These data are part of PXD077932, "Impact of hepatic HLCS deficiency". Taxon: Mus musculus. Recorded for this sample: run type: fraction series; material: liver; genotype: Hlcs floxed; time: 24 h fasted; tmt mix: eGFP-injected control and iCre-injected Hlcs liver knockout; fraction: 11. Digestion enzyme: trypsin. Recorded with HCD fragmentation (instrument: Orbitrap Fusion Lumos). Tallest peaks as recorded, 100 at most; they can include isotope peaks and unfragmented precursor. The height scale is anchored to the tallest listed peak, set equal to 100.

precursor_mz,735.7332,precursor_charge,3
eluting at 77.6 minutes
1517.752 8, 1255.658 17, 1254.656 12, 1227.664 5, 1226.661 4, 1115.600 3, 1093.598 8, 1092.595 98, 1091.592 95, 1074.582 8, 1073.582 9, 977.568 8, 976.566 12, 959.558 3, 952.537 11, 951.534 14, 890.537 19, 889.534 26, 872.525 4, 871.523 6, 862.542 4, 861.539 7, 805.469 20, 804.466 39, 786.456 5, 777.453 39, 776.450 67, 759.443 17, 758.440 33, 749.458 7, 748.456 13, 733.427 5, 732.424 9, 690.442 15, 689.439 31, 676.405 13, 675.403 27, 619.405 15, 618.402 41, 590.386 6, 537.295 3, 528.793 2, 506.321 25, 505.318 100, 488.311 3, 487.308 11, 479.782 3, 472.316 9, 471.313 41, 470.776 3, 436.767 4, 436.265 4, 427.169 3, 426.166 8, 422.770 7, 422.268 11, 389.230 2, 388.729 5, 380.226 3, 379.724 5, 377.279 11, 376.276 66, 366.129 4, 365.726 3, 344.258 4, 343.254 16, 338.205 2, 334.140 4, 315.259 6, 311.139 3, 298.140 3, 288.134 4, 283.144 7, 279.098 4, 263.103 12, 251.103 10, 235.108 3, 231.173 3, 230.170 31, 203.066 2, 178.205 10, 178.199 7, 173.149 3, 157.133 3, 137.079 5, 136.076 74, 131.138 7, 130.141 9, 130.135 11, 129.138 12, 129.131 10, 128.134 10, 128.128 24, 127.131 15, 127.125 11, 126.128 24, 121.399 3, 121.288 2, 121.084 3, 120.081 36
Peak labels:
imm F 120.081
imm F iso1 121.084
reporter 126.128
reporter 127.125
reporter 127.131
reporter 128.128
reporter 128.134
reporter 129.131
reporter 129.138
reporter 130.135
reporter 130.141
reporter 131.138
imm Y 136.076
imm Y iso1 137.079
internal SD 203.066
cleaved tag 230.170
cleaved tag iso1 231.173
internal FD-28 235.108
internal DY-28 251.103
internal FD 263.103
internal DY 279.098
internal YF-28 283.144
internal YF 311.139
a1 315.259
internal FDA 334.140
b1 343.254
b1 iso1 344.258
internal SDY 366.129
y1 376.276
y1 iso1 377.279
internal DYF 426.166
internal DYF iso1 427.169
b2 471.313
b2 iso1 472.316
y2-18 487.308
y2-18 iso1 488.311
y2 505.318
y2 iso1 506.321
a3 590.386
y3 618.402
y3 iso1 619.405
b4 675.403
b4 iso1 676.405
y4 689.439
y4 iso1 690.442
a5 748.456
a5 iso1 749.458
b5-18 758.440
b5-18 iso1 759.443
b5 776.450
b5 iso1 777.453
y5-18 786.456
y5 804.466
y5 iso1 805.469
a6 861.539
a6 iso1 862.542
b6-18 871.523
b6-18 iso1 872.525
b6 889.534
b6 iso1 890.537
y6 951.534
y6 iso1 952.537
b7 976.566
b7 iso1 977.568
b8-18 1073.582
b8-18 iso1 1074.582
b8 1091.592
b8 iso1 1092.595
b8 iso2 1093.598
a9 1226.661
a9 iso1 1227.664
b9 1254.656
b9 iso1 1255.658
Peptide candidates:
- [TMT6plex]-IQFGTLSDYFDALEK[TMT6plex]	near certain, 99%
Modified residues: a TMT 6/10/11-plex tag on the N-terminus and a TMT 6/10/11-plex tag on K15 | Mass error: +0.3 ppm | Share of listed intensity explained: 92% | Bond coverage: 13 of 14 | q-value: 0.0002 | From protein: Alpha-mannosidase 2 (Man2a1, P27046) | Location: 458-472 | Stretches of unproven order: F3-G4